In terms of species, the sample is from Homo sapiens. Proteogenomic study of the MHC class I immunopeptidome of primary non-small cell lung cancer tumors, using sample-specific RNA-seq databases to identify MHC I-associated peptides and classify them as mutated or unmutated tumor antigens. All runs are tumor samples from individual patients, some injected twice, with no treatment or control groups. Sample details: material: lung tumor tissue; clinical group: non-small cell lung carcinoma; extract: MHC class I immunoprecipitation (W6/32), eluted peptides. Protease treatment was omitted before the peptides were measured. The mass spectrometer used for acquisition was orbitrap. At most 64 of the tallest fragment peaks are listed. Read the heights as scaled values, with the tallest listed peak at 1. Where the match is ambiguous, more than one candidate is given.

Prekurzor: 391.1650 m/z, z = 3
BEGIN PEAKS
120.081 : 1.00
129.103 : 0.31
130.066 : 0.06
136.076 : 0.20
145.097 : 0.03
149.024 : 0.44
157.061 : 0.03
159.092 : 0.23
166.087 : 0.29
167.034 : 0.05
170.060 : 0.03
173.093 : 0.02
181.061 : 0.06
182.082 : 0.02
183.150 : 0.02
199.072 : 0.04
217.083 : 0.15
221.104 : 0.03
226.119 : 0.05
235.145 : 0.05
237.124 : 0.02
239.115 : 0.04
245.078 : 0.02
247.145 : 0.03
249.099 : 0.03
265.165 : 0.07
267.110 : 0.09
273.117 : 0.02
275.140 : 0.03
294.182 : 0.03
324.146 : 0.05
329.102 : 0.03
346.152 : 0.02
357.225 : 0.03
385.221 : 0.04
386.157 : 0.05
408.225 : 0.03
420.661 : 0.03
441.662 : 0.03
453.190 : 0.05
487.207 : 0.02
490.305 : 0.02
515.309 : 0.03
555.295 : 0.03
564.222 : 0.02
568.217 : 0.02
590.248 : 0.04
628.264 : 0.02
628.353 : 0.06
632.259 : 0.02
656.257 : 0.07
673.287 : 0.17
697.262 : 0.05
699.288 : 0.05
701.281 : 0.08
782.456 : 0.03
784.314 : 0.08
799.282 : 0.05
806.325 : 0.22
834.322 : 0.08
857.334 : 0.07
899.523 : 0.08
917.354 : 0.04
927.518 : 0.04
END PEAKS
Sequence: DEWHEHTAF
Conf.: almost certain
PTMs: none
Calculated monoisotopic mass: 1170.4730 Da
Precursor mass error: +0.1 ppm
Share of listed intensity explained: 42%
Bonds covered: 6 of 8
Protein: Cap-specific mRNA (nucleoside-2'-O-)-methyltransferase 2 (CMTR2, Q8IYT2)
Position in protein: 83-91
Species: Homo sapiens
Peak identities:
BEGIN PEAKS
120.081 : 1.00 <F immonium>
129.103 : 0.31 <none>
130.066 : 0.06 <none>
136.076 : 0.20 <none>
145.097 : 0.03 <none>
149.024 : 0.44 <none>
157.061 : 0.03 <none>
159.092 : 0.23 <W immonium>
166.087 : 0.29 <y1>
167.034 : 0.05 <none>
170.060 : 0.03 <none>
173.093 : 0.02 <none>
181.061 : 0.06 <none>
182.082 : 0.02 <none>
183.150 : 0.02 <none>
199.072 : 0.04 <none>
217.083 : 0.15 <a2>
221.104 : 0.03 <none>
226.119 : 0.05 <none>
235.145 : 0.05 <none>
237.124 : 0.02 <y2>
239.115 : 0.04 <none>
245.078 : 0.02 <b2>
247.145 : 0.03 <none>
249.099 : 0.03 <none>
265.165 : 0.07 <none>
267.110 : 0.09 <none>
273.117 : 0.02 <none>
275.140 : 0.03 <none>
294.182 : 0.03 <none>
324.146 : 0.05 <none>
329.102 : 0.03 <none>
346.152 : 0.02 <none>
357.225 : 0.03 <none>
385.221 : 0.04 <none>
386.157 : 0.05 <none>
408.225 : 0.03 <none>
420.661 : 0.03 <none>
441.662 : 0.03 <none>
453.190 : 0.05 <int EWH>
487.207 : 0.02 <none>
490.305 : 0.02 <none>
515.309 : 0.03 <none>
555.295 : 0.03 <none>
564.222 : 0.02 <none>
568.217 : 0.02 <b4>
590.248 : 0.04 <int WHEH>
628.264 : 0.02 <none>
628.353 : 0.06 <none>
632.259 : 0.02 <none>
656.257 : 0.07 <none>
673.287 : 0.17 <none>
697.262 : 0.05 <b5>
699.288 : 0.05 <none>
701.281 : 0.08 <none>
782.456 : 0.03 <none>
784.314 : 0.08 <none>
799.282 : 0.05 <none>
806.325 : 0.22 <a6>
834.322 : 0.08 <b6>
857.334 : 0.07 <none>
899.523 : 0.08 <none>
917.354 : 0.04 <b7-H2O>
927.518 : 0.04 <none>
END PEAKS